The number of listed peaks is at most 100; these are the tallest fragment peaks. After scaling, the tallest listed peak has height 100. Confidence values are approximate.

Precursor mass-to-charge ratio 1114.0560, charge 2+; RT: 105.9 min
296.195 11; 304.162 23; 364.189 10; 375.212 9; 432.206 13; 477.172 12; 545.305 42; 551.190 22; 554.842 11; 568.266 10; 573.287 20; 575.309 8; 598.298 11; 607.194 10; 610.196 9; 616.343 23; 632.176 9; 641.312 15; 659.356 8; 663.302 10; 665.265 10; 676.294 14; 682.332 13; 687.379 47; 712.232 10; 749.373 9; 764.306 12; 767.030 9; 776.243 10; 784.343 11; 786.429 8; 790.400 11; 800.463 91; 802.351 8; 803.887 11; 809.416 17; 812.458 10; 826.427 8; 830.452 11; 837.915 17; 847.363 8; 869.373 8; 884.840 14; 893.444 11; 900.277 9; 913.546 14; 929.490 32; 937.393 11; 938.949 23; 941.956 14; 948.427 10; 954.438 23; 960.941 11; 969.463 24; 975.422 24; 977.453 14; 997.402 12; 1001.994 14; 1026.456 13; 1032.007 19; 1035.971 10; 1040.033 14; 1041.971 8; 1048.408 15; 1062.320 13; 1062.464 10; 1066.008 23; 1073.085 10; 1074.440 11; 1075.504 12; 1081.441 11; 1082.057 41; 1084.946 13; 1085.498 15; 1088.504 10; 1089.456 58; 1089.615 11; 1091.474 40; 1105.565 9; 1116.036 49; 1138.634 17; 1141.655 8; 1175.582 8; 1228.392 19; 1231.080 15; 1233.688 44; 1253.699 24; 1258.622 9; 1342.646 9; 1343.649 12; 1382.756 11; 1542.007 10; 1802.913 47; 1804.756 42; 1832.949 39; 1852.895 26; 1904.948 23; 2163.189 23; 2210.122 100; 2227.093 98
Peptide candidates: {"(-17.03)-QLTVQM(+15.99)M(+15.99)QNPQILAALQER": 0.99}
Molecular formula: C94H159N27O31S2
Mass error: -7.3 ppm
Intensity explained: 23%
Backbone bonds with an ion: 12 of 18
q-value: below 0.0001
Protein match: Nucleosome assembly protein 1-like 1 (NAP1L1, P55209)
Location: 37-55
Organism: Homo sapiens
Fragment assignments: y2 304.162; y4 545.305; y5 616.343; b6-H2O 682.332; y6 687.379; y7 800.463; y14++ 837.915; b7 847.363; y15-NH3++ 893.444; y8 913.546; b8 975.422; y17++ 1001.994; b9 1089.456; parent-NH3++ 1105.565; y15 1802.913

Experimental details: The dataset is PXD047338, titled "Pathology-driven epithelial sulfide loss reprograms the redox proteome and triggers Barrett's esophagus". The sample is from Homo sapiens. Sample conditions: material: esophageal biopsy. The sample was digested using trypsin. The experiment used timsTOF Pro 2 as its mass spectrometer.